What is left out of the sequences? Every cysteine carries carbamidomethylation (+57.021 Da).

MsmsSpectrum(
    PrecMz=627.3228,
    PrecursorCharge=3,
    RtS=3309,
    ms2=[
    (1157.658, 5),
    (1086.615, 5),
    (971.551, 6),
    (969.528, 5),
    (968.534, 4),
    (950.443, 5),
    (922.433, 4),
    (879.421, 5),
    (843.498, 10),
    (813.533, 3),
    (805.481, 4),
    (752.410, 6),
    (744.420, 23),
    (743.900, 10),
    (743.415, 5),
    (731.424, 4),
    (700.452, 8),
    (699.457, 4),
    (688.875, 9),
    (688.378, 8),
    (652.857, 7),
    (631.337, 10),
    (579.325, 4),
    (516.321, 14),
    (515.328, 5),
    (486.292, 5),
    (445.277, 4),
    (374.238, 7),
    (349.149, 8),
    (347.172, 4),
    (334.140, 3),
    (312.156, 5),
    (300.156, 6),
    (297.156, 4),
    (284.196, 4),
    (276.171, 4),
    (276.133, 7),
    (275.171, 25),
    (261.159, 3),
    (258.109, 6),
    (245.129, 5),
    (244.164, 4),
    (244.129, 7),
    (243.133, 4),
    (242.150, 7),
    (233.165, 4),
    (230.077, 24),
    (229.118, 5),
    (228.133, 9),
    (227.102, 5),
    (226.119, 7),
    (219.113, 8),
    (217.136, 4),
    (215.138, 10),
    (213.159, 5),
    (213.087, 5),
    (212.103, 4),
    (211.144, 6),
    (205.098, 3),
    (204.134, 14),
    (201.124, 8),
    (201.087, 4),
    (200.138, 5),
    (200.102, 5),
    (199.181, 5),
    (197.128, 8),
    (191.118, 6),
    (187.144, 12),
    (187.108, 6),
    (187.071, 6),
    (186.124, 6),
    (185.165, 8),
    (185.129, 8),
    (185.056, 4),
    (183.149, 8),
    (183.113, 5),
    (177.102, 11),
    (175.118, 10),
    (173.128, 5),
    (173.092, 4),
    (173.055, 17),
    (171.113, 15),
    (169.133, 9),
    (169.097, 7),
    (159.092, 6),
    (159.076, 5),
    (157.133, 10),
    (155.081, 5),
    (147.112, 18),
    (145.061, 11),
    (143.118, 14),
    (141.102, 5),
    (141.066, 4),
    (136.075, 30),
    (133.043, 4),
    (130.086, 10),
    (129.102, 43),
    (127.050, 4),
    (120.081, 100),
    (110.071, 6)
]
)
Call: DGGFQAFADKVLDAAVAGK, 99%
Modified residues: none; Chemical formula: C84H130N22O27; Monoisotopic mass: 1878.9476 Da; Precursor error: -0.5 ppm; Intensity explained: 64%; Cleavages seen: 17 of 18; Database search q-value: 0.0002; Neutral mass: 1878.947 Da; Stretches of unproven order: D1-G2
Assigned peaks: imm F = 120.081 | y1-18 = 129.102 | y1-17 = 130.086 | internal AV-28 = 143.118 | a2 = 145.061 | y1 = 147.112 | internal AD-28 = 159.076 | internal AV = 171.113 | b2 = 173.055 | internal GF-28 = 177.102 | internal VL-28 = 185.165 | y2-18 = 186.124 | internal AD = 187.071 | y2-17 = 187.108 | internal AF-28 = 191.118 | internal QA = 200.102 | internal LD-28 = 201.124 | y2 = 204.134 | internal GF = 205.098 | internal VL = 213.159 | internal AF = 219.113 | internal VAG = 228.133 | internal LD = 229.118 | b3 = 230.077 | internal AAV = 242.150 | internal DK = 244.129 | internal DAA = 258.109 | y3 = 275.171 | internal FQ = 276.133 | internal LDA = 300.156 | internal FAD = 334.140 | internal FQA = 347.172 | y4 = 374.238 | y5 = 445.277 | y10^2 = 486.292 | y6 = 516.321 | y12^2 = 579.325 | y7 = 631.337 | y13^2 = 652.857 | y14^2 = 688.378 | y14^2 M+1 = 688.875 | y15-18^2 = 743.415 | y15-17^2 = 743.900 | y8 = 744.420 | y15^2 = 752.410 | y9 = 843.498 | y11 = 1086.615 | y12 = 1157.658

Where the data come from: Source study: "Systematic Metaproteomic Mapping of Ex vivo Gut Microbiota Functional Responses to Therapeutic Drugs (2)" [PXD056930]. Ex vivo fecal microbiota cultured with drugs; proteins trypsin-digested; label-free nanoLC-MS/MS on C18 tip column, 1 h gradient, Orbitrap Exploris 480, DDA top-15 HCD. The sample: organism: human gut metagenome; material: feces (ex vivo cultured gut microbiota). Enzymatic digestion was performed using trypsin. Mass spectrometer Orbitrap Exploris 480, fragmentation HCD.